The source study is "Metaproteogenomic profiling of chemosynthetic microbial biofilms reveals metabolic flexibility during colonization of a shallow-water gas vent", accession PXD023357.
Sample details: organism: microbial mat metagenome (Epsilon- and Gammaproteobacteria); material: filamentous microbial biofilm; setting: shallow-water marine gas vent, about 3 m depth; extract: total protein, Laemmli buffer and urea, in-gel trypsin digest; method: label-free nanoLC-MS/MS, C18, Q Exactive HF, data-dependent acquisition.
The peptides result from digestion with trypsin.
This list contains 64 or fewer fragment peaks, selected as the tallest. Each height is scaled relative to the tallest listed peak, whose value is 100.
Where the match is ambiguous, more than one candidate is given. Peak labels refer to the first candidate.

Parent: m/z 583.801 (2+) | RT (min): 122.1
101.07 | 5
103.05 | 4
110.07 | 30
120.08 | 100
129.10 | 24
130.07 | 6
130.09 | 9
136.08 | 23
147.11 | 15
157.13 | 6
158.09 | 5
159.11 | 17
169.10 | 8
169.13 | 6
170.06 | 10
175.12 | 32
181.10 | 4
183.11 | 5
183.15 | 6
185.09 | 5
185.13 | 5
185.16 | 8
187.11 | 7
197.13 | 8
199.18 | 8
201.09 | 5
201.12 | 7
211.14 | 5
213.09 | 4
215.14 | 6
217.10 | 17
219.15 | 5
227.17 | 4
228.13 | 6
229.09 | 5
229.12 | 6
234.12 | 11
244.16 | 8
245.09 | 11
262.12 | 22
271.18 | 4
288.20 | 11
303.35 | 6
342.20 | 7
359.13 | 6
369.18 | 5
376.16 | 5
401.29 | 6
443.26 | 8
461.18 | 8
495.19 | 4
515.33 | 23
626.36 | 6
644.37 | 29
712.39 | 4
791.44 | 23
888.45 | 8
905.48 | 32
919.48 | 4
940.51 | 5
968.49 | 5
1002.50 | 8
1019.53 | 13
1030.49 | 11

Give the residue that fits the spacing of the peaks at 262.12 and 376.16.
The separation is 114.04, consistent with asparagine (N) at residue mass 114.04.

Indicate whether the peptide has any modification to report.
None to report.

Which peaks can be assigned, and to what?
Imm-F (120.08), y1-NH3 (158.09), y1 (175.12), int(IL-CO) (199.18), int(IL) (227.17), int(NI) (228.13), int(NN) (229.09), a2 (234.12), b2-NH3 (245.09), b2 (262.12), y2-NH3 (271.18), y2 (288.20), b3-NH3 (359.13), b3 (376.16), y3 (401.29), y4 (515.33), y5-H2O (626.36), y5 (644.37), y6 (791.44), y7-NH3 (888.45), y7 (905.48), y8-NH3 (1002.50), y8 (1019.53)

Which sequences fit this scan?
FNNFENILR, 0.99

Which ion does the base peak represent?
You are looking at Imm-F at m/z 120.08, which corresponds to the immonium ion of phenylalanine.

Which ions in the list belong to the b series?
b2 and b3.

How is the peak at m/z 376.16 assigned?
m/z 376.16 = b3; the first 3 residues (FNN), charge 1+.

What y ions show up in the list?
y1, y2, y3, y4, y5, y6, y7 and y8.